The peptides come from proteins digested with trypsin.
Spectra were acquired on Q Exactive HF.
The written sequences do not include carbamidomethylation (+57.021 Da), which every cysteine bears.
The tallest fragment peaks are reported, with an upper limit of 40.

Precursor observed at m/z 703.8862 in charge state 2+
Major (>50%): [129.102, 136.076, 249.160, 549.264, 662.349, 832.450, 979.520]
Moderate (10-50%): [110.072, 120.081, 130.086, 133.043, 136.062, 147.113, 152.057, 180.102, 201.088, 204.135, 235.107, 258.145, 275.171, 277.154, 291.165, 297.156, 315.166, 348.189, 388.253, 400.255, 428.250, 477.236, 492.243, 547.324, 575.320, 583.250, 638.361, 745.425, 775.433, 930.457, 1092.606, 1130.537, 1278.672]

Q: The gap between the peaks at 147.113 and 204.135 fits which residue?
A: A residue mass of 57.021, that of glycine (G), matches the observed gap of 57.022.

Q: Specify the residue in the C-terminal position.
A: Lysine (K).

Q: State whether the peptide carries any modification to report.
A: Modifications to report: none.

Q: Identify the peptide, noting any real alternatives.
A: KGEIFGILGGSGSGK
Probability correct: 99%
Other possibilities: nothing close

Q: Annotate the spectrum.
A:
ion	m/z
F immonium	120.081
y1-H2O	129.102
y1-NH3	130.086
y1	147.113
y2	204.135
y3	291.165
b3-H2O	297.156
b3	315.166
y4	348.189
a4	400.255
b4	428.250
y6	492.243
a5	547.324
y7	549.264
b5	575.320
y8	662.349
b7	745.425
y9	775.433
y10	832.450
y11	979.520
y12	1092.606
y14	1278.672